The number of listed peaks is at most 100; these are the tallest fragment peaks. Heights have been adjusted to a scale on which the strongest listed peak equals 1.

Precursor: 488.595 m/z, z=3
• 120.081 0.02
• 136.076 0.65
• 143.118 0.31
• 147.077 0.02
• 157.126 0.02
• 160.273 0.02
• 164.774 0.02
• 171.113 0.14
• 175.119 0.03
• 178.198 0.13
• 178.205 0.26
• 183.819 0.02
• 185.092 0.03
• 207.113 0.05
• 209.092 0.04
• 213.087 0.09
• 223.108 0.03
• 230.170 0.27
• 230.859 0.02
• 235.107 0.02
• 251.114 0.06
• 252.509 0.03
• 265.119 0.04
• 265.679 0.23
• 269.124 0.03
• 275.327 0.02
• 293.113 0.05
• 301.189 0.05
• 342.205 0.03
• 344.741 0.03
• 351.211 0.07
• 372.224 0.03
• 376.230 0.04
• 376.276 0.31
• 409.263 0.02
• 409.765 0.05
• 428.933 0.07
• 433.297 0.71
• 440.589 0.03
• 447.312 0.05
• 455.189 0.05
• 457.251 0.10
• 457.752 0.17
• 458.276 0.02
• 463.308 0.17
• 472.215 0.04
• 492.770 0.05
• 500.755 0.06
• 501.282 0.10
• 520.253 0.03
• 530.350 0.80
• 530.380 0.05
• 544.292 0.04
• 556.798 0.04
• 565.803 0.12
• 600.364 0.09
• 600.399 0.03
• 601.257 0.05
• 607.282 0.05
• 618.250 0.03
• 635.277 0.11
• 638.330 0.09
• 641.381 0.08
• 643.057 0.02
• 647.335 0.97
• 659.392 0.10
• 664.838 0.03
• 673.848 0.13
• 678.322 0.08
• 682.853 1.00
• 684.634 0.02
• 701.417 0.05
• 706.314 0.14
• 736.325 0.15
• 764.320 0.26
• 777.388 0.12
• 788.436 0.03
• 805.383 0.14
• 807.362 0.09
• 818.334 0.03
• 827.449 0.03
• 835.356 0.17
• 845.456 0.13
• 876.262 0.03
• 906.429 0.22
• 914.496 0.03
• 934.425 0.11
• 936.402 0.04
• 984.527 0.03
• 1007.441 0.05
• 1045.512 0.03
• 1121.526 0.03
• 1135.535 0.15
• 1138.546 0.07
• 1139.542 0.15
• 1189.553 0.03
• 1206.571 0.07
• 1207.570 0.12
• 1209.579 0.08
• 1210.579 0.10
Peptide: VAYERGEEPGK(+229.16)
Reliability: secure, 99%
Alternatives: none close
Elemental formula: C61[13C]4H103N16[15N]O21 | Matched intensity: 62% | Cleavages seen: 10 of 10 | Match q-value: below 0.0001 | From protein: ATP-dependent RNA helicase A (Dhx9, O70133) | Location: 459-469 | Protein's organism: Mus musculus | Observed mass: 1462.763 Da | Order not shown by the fragments: none
Ions assigned: 136.076 = imm. Y, 143.118 = a2, 171.113 = b2, 207.113 = internal AY-28, 230.170 = intact tag, 235.107 = internal AY, 265.119 = internal YE-28, 265.679 = y3^2, 293.113 = internal YE, 376.276 = y1, 433.297 = y2, 472.215 = internal ERGE, 492.770 = y7-17^2, 501.282 = y7^2, 520.253 = internal AYER, 530.350 = y3, 556.798 = y8-18^2, 565.803 = y8^2, 638.330 = y9-18^2, 641.381 = y4-18, 647.335 = y9^2, 659.392 = y4, 673.848 = y10-18^2, 682.853 = y10^2, 777.388 = a7, 788.436 = y5, 805.383 = b7, 827.449 = y6-18, 845.456 = y6, 906.429 = a8, 934.425 = b8, 984.527 = y7-17

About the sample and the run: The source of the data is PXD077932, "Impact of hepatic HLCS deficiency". Biological source: Mus musculus. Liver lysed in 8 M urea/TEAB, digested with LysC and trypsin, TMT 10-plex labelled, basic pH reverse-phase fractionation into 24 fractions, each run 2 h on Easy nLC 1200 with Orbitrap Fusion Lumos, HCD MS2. Conditions of this sample: run type: fraction series; material: liver; genotype: Hlcs floxed; time: 24 h fasted; tmt mix: eGFP-injected control and iCre-injected Hlcs liver knockout; fraction: 15. The peptides result from digestion with trypsin. Instrument: Orbitrap Fusion Lumos, HCD.